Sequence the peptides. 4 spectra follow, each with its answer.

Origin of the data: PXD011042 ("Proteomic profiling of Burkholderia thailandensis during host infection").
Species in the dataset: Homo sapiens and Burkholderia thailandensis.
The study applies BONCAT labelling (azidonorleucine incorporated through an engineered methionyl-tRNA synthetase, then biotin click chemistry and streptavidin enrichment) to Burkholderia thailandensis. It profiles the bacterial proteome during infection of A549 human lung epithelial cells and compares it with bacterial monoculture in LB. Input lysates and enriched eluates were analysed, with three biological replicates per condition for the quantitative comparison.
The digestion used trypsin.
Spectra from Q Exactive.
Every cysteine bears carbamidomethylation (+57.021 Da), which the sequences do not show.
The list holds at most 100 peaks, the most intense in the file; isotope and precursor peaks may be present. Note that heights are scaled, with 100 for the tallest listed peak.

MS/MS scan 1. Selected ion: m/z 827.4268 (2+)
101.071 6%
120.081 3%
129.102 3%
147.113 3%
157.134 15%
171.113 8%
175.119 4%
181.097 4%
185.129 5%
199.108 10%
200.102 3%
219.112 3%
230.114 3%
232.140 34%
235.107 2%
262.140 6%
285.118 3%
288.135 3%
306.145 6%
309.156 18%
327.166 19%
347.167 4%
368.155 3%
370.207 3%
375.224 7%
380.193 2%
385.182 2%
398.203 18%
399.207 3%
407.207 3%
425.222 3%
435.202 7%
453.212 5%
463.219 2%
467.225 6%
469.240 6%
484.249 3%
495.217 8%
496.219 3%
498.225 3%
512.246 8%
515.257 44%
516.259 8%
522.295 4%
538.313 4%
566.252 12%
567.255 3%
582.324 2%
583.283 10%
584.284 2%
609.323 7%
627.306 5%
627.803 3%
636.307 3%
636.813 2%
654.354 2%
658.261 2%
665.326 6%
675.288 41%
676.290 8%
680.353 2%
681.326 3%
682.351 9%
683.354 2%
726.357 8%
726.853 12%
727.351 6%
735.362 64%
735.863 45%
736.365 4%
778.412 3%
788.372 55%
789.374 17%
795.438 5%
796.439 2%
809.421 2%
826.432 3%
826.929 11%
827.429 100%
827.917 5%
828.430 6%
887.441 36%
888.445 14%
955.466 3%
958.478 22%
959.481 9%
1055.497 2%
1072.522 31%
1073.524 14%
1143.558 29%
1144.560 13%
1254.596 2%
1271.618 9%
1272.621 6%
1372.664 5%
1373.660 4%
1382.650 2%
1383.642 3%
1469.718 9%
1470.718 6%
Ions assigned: 175.119 y1 +R; 232.140 y2 +G; 347.167 y3 +D; 515.257 y5 +PA; 675.288 y6 +C; 788.372 y7 +L; 887.441 y8 +V; 958.478 y9 +A; 1072.522 y10 +N; 1143.558 y11 +A; 1271.618 y12 +Q; 636.307 y12++; 1372.664 y13 +T; 1469.718 y14 +P; 735.362 y14++; 185.129 b2 +AI; 582.324 b6; 658.261 y6-NH3; 1055.497 y10-NH3; 1254.596 y12-NH3; 627.306 y12-H2O++; 726.357 y14-H2O++; 726.853 y14-NH3++; 157.134 a2; 171.113 internal AV; 181.097 internal PT-H2O; 199.108 internal PT; 200.102 internal QA; 230.114 internal TQ; 309.156 internal PTQ-H2O; 327.166 internal PTQ; 385.182 internal QANA; 398.203 internal PTQA; 512.246 internal PTQAN; 583.283 internal PTQANA; 101.071 imm(Q); 399.207 internal PTQA iso1; 516.259 y5 iso1; 584.284 internal PTQANA iso1; 627.803 y12-H2O++ iso1; 636.813 y12++ iso1; 676.290 y6 iso1; 727.351 y14-NH3++ iso1; 735.863 y14++ iso1; 736.365 y14++ iso2; 789.374 y7 iso1; 888.445 y8 iso1; 959.481 y9 iso1; 1073.524 y10 iso1; 1144.560 y11 iso1; 1272.621 y12 iso1; 1373.660 y13 iso1; 1470.718 y14 iso1
Proposed sequence: AIPTQANAVLCPADGR
Est. probability: 0.99
Monoisotopic mass: 1652.8304 Da | Mass error: +5.2 ppm | Protein match: Phosphatidylserine decarboxylase proenzyme (psd, Q2SZP7) | Measured neutral mass: 1652.839 Da

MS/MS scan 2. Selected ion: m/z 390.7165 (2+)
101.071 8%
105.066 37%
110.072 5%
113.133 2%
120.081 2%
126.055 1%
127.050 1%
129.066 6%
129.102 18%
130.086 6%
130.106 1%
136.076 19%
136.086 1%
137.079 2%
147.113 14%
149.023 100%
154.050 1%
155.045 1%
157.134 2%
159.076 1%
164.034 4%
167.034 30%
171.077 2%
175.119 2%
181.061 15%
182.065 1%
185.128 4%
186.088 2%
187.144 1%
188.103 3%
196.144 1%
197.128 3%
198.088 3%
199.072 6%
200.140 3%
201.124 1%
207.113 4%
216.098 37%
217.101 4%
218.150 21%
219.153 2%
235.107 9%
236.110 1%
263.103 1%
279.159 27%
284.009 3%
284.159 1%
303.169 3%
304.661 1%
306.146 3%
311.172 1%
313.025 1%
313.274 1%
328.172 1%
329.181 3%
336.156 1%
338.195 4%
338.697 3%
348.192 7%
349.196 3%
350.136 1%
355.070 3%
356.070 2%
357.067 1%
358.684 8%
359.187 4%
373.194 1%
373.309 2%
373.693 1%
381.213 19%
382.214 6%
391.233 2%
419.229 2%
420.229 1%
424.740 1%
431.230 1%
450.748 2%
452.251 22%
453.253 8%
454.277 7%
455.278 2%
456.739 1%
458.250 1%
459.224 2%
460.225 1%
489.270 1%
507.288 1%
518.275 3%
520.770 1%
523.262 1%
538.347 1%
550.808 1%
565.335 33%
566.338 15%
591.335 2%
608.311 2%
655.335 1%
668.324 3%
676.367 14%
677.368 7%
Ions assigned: 147.113 y1 +K; 218.150 y2 +A; 381.213 y3 +Y; 452.251 y4 +A; 565.335 y5 +I; 216.098 b2 +SQ; 329.181 b3 +I; 129.102 y1-H2O; 130.086 y1-NH3; 200.140 y2-H2O; 201.124 y2-NH3; 676.367 y6-NH3; 198.088 b2-H2O; 199.072 b2-NH3; 311.172 b3-H2O; 188.103 a2; 306.146 internal AYA; 348.192 internal IAY; 419.229 internal IAYA; 101.071 imm(Q); 136.076 imm(Y); 130.106 y1-H2O iso1; 137.079 imm(Y) iso1; 217.101 b2 iso1; 219.153 y2 iso1; 349.196 internal IAY iso1; 382.214 y3 iso1; 420.229 internal IAYA iso1; 453.253 y4 iso1; 566.338 y5 iso1; 677.368 y6-NH3 iso1
Proposed sequence: SQIAYAK
Est. probability: 0.99
Monoisotopic mass: 779.4178 Da | Mass error: +0.9 ppm | Protein match: Curli production assembly/transport component CsgG family protein (C7S16_3768, A0AAW9D706) | Measured neutral mass: 779.418 Da

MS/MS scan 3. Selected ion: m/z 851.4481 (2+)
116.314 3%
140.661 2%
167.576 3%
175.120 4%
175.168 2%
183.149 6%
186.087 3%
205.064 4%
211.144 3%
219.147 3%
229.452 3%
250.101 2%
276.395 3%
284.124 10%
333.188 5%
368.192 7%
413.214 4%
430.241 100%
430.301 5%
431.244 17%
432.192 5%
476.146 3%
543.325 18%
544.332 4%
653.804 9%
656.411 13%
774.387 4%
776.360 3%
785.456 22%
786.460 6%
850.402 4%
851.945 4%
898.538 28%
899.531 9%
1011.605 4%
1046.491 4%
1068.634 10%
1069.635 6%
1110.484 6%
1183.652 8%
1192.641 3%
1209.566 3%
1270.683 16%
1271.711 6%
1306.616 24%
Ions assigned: 175.120 y1 +R; 333.188 y3 +SA; 430.241 y4 +P; 543.325 y5 +I; 656.411 y6 +L; 785.456 y7 +E; 898.538 y8 +L; 1011.605 y9 +L; 1068.634 y10 +G; 1183.652 y11 +D; 1270.683 y12 +S; 432.192 b5; 1046.491 b11; 413.214 y4-NH3; 368.192 b5-CH4SO; 183.149 internal IP-CO; 205.064 internal GM(ox); 211.144 internal IP; 431.244 y4 iso1; 544.332 y5 iso1; 786.460 y7 iso1; 1069.635 y10 iso1
Proposed sequence: AGVGM(ox)SDGLLELIPSAR
Est. probability: 0.99
Monoisotopic mass: 1700.8767 Da | Mass error: +2.9 ppm | Protein match: Uracil phosphoribosyltransferase (upp, Q2SZS9) | Measured neutral mass: 1700.882 Da

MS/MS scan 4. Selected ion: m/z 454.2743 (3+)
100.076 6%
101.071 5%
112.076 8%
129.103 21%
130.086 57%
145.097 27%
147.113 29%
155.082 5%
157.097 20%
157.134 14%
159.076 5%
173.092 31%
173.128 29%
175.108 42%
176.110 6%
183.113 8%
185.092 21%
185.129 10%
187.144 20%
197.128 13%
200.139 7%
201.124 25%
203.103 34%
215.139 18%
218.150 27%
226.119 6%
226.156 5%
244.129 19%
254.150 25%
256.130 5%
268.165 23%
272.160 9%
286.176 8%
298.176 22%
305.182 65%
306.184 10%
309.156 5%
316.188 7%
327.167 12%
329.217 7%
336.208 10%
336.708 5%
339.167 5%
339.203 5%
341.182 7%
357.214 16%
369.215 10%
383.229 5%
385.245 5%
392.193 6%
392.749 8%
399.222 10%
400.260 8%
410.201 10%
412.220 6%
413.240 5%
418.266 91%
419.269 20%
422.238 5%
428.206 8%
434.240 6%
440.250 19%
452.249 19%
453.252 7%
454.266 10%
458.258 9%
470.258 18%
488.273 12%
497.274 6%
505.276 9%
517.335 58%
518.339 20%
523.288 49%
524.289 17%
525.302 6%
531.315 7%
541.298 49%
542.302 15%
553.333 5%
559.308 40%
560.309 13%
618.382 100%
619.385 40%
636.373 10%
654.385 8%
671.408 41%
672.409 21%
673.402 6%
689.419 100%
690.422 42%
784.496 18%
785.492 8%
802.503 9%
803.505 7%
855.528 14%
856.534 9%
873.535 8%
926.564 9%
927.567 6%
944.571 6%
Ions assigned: 147.113 y1 +K; 218.150 y2 +A; 305.182 y3 +S; 418.266 y4 +L; 517.335 y5 +V; 618.382 y6 +T; 689.419 y7 +A; 802.503 y8 +I; 873.535 y9 +A; 944.571 y10 +A; 203.103 b2 +TT; 316.188 b3 +L; 488.273 b5 +TA; 559.308 b6 +A; 129.103 y1-H2O; 130.086 y1-NH3; 200.139 y2-H2O; 201.124 y2-NH3; 400.260 y4-H2O; 671.408 y7-H2O; 336.208 y7-H2O++; 784.496 y8-H2O; 392.749 y8-H2O++; 855.528 y9-H2O; 926.564 y10-H2O; 185.092 b2-H2O; 298.176 b3-H2O; 399.222 b4-H2O; 470.258 b5-H2O; 541.298 b6-H2O; 654.385 b7-H2O; 175.108 a2; 531.315 a6; 145.097 internal TA-CO; 155.082 internal TA-H2O; 157.134 internal AI-CO; 159.076 internal SA; 173.092 internal TA; 185.129 internal AI; 187.144 internal TL-CO; 197.128 internal TL-H2O; 215.139 internal TL; 226.119 internal TAA-H2O; 244.129 internal TAA; 254.150 internal ATV-H2O; 268.165 internal LTA-H2O; 272.160 internal ATV; 286.176 internal LTA; 357.214 internal LTAA; 385.245 internal IATV; 176.110 a2 iso1; 306.184 y3 iso1; 336.708 y7-H2O++ iso1; 419.269 y4 iso1; 518.339 y5 iso1; 542.302 b6-H2O iso1; 560.309 b6 iso1; 619.385 y6 iso1; 672.409 y7-H2O iso1; 690.422 y7 iso1; 803.505 y8 iso1; 856.534 y9-H2O iso1; 927.567 y10-H2O iso1
Proposed sequence: TTLTAAIATVLSAK
Est. probability: 0.99
Monoisotopic mass: 1359.7973 Da | Mass error: +2.7 ppm | Protein match: Elongation factor Tu (tuf1, Q2SU25) | Measured neutral mass: 1359.801 Da